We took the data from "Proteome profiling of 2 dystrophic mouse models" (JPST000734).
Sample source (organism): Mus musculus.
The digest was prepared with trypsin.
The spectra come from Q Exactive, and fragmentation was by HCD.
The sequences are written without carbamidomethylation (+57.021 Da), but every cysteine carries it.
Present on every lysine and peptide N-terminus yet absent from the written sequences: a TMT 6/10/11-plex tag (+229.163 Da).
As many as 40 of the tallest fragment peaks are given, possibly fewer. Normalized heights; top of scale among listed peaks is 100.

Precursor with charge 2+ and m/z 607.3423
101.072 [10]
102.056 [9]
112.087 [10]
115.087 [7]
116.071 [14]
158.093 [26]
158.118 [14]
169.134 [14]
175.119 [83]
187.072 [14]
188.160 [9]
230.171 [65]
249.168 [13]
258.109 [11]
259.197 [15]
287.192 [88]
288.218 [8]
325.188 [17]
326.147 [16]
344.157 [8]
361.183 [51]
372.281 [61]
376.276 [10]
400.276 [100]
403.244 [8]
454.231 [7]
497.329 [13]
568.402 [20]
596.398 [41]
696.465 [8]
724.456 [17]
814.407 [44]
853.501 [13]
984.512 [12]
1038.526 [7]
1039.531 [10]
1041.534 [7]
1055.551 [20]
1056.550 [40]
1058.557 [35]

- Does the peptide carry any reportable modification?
  No modification to report.

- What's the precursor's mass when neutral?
  1212.670 Da = 2 × (m/z − 1.00728).

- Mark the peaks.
  y1 at 175.119; y3 at 361.183; y7 at 814.407; b1 at 287.192; b2 at 400.276; b3 at 497.329; b4 at 596.398; b5 at 724.456; b6 at 853.501; y1-NH3 at 158.093; y3-NH3 at 344.157; a1 at 259.197; a2 at 372.281; a4 at 568.402; a5 at 696.465; internal EG at 187.072; internal QE at 258.109; internal PVQ at 325.188; internal PVQE at 454.231; immonium Q at 101.072; immonium E at 102.056; immonium R-NH3 at 112.087; whole tag at 230.171

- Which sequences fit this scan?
  1. GLPVQEGER (prob. 0.99)

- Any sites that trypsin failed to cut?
  None were missed.

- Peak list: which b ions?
  b1, b2, b3, b4, b5 and b6.

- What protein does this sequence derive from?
  Myosin-binding protein C, slow-type (Mybpc1, A0A571BEN1), residues 455 to 463.